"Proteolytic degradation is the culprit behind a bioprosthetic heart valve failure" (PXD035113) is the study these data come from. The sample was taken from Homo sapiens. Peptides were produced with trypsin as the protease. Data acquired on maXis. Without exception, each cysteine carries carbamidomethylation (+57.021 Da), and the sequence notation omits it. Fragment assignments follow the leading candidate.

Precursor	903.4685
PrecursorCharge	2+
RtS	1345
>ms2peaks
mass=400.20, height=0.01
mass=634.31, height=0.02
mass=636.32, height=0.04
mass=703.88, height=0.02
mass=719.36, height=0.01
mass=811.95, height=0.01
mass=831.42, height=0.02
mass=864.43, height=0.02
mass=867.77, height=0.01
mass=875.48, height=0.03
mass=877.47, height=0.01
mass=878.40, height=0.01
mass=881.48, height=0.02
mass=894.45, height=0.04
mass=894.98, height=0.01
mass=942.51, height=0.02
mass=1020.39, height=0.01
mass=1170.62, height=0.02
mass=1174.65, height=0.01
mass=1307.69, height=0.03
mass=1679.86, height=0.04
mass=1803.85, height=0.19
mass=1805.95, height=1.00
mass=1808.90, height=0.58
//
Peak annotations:
mz,ion
1805.95,precursor
636.32,b5
1307.69,y12
1170.62,y11
942.51,y9
703.88,y13++
864.43,b7
400.20,b3
894.98,precursor-NH3++
Plausible peptides:
#1 NVWVHLDGPGVTRPMK (0.90)
Mods: none
Precursor mass error: -10.1 ppm
From protein: Coagulation factor XIII A chain (F13A1, P00488)
Organism: Homo sapiens